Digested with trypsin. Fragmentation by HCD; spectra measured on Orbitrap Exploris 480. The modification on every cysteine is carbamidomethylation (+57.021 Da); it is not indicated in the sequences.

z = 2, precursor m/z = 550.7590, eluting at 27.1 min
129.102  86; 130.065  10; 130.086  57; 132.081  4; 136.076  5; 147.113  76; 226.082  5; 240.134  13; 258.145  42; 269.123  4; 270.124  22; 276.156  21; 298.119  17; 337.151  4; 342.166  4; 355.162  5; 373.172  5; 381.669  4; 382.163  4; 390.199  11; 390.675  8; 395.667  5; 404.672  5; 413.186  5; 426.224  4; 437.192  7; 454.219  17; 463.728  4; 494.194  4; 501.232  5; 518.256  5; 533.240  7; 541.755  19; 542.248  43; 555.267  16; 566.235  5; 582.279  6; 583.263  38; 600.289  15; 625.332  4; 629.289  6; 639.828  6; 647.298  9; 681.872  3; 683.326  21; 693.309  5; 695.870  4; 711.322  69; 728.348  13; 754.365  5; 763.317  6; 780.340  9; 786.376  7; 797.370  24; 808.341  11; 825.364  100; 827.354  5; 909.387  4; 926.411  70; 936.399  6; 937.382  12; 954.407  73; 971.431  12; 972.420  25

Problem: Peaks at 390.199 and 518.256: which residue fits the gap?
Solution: Peak-to-peak difference 128.057; matches glutamine (Q), residue mass 128.059.

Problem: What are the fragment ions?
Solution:
ion	m/z
y1	147.113
y2	276.156
y3	390.199
y4	518.256
y5	647.298
b2	298.119
b3	454.219
b4	583.263
b5	711.322
b6	825.364
b6²⁺	413.186
b7	954.407
y1-H2O	129.102
y1-NH3	130.086
y2-H2O	258.145
y3-NH3	373.172
y4-NH3	501.232
y5-H2O	629.289
y6-NH3	786.376
b3-NH3	437.192
b4-NH3	566.235
b5-H2O	693.309
b6-NH3	808.341
b6-NH3²⁺	404.672
b7-H2O	936.399
b7-NH3	937.382
a2	270.124
a3	426.224
a4	555.267
a5	683.326
a6	797.370
a7	926.411
prec-H2O²⁺	541.755
prec-NH3²⁺	542.248
int. WREQ	600.289

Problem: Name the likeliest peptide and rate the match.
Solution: (pyro)-QWREQNEK
Probability: 0.99

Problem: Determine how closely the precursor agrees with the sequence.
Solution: m/z (calc) = 550.7596; error = -1.1 ppm.

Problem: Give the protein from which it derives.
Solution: Paired amphipathic helix protein Sin3b (LOC113504319, A0A7E5WQC9), residues 843 to 850 (other genes whose proteins hold it: 1).